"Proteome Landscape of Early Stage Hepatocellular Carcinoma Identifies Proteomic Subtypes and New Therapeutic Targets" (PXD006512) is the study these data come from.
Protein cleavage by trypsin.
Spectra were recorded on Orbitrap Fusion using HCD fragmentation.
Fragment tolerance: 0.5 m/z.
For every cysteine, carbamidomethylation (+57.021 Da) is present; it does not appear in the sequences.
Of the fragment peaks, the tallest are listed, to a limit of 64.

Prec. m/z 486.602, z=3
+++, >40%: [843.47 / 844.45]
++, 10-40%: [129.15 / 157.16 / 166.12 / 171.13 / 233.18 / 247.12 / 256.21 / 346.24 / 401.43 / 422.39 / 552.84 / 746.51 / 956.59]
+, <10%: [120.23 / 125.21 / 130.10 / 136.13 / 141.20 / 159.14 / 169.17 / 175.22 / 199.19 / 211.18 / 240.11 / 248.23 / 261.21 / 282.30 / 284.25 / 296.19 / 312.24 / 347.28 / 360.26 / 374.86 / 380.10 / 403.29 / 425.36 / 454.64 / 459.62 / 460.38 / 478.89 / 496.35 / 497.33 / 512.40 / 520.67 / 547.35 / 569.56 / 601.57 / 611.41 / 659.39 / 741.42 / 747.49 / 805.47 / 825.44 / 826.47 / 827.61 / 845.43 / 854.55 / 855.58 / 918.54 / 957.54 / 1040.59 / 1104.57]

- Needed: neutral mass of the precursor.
  1456.784 Da, found by subtracting 1.00728 from the m/z and multiplying the difference by 3.

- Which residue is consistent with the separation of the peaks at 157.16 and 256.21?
  Spacing 99.05 -> valine (V), residue mass 99.07.

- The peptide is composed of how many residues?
  13 residues long.

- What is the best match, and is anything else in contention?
  GVVVM(ox)IPSYALHR - confident

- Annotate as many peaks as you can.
  129.15  a2
136.13  Y immonium
157.16  b2
175.22  y1
256.21  b3
312.24  y2
422.39  y7++
425.36  y3
478.89  y8++
496.35  y4
659.39  y5
746.51  y6
747.49  y6 iso1
826.47  y7-NH3
827.61  y7-NH3 iso1
843.47  y7
844.45  y7 iso1
956.59  y8
957.54  y8 iso1

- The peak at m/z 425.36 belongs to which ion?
  The peak at m/z 425.36 is assigned to y3, which represents the last 3 residues (LHR), charge 1+.

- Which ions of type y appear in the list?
  y1, y2, y3, y4, y5, y6, y7 and y8.

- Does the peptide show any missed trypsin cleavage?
  Zero.